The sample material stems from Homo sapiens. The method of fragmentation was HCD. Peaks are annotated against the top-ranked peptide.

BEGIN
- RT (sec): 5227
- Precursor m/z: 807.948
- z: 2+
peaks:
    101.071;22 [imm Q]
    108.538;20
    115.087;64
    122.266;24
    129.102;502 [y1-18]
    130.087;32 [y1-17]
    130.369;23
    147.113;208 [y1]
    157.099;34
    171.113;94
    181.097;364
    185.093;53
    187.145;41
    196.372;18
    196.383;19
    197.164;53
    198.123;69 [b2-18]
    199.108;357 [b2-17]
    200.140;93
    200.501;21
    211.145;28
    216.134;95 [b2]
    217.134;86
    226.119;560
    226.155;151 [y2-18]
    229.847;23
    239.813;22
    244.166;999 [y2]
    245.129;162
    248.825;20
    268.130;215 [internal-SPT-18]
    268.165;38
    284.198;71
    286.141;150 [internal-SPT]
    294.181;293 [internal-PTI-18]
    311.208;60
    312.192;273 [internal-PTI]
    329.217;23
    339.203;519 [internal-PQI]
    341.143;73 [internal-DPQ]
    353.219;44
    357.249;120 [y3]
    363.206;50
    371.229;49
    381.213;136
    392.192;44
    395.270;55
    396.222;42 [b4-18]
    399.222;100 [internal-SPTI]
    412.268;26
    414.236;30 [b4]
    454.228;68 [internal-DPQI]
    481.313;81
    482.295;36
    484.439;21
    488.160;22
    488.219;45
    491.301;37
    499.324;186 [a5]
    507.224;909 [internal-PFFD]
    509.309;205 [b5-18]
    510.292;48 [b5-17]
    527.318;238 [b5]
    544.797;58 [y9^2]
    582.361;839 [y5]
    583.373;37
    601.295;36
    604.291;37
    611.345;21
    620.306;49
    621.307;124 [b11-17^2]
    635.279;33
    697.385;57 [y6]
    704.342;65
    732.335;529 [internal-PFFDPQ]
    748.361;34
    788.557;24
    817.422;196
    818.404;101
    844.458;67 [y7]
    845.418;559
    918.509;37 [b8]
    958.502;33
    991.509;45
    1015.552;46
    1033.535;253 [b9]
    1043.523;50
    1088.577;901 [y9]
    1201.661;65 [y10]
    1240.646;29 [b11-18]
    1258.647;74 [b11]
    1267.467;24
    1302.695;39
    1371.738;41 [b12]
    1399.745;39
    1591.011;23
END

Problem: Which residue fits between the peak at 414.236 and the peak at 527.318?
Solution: A residue mass of 113.084, that of leucine or isoleucine (L/I), matches the observed gap of 113.082.

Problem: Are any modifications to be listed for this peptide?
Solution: No, there is none to report.

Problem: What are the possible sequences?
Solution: {"KSPTIPFFDPQIPK": "high"}

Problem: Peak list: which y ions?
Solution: y1, y2, y3, y5, y6, y7, y9 and y10.

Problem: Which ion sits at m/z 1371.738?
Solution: Ion b12 is the peak at m/z 1371.738: the first 12 residues (KSPTIPFFDPQI), charge 1+.

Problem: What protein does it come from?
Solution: Beta-casein (CSN2, P05814), residues 119 to 132.

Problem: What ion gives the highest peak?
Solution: The ion y2 accounts for m/z 244.166: the last 2 residues (PK), charge 1+.